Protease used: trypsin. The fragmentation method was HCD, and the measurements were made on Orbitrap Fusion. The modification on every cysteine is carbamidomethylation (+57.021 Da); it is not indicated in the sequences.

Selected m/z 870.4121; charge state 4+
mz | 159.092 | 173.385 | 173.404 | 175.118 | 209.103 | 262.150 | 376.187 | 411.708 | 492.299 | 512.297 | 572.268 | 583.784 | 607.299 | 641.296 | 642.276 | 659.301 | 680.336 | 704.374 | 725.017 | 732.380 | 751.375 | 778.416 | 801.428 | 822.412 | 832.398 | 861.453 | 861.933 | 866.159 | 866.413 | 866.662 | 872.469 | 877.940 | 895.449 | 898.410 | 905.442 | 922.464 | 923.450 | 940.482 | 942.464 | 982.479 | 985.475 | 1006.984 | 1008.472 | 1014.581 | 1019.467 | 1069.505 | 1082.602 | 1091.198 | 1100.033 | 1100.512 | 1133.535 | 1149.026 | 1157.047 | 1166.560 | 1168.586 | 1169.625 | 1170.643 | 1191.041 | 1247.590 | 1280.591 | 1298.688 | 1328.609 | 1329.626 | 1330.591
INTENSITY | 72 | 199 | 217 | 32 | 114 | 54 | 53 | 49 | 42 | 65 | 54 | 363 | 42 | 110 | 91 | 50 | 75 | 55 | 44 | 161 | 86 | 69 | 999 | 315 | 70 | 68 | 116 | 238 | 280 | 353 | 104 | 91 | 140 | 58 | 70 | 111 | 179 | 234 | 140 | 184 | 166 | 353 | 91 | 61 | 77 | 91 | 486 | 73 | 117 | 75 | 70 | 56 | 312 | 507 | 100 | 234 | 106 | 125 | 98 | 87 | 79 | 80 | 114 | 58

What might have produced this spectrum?
HALTQEAAYLDDINKAEEWNPSSYGYHLSR, confident

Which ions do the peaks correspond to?
175.12 (y1); 262.15 (y2); 512.30 (y4); 732.38 (y6); 895.45 (y7); 982.48 (y8); 1069.51 (y9); 1166.56 (y10); 583.78 (y10^2); 1280.59 (y11); 898.41 (y15^2); 1019.47 (y17^2); 1133.54 (y19^2); 1191.04 (y20^2); 1247.59 (y21^2); 209.10 (b2); 680.34 (b6); 751.38 (b7); 376.19 (b7^2); 822.41 (b8); 411.71 (b8^2); 985.48 (b9); 607.30 (b11^2); 1328.61 (b12); 877.94 (b16^2); 942.46 (b17^2); 1006.98 (b18^2); 1100.03 (b19^2); 1157.05 (b20^2); 866.16 (p-17^4); 159.09 (Imm-W); 866.41 (p-17^4 iso1); 866.66 (p-17^4 iso2)
Probable second peptide in the scan: LNTNESPLAPPDGFLR [z=2] - 572.27 (b5); 659.30 (b6); 704.37 (y6); 801.43 (y7); 872.47 (y8); 1082.60 (y10); 1169.63 (y11)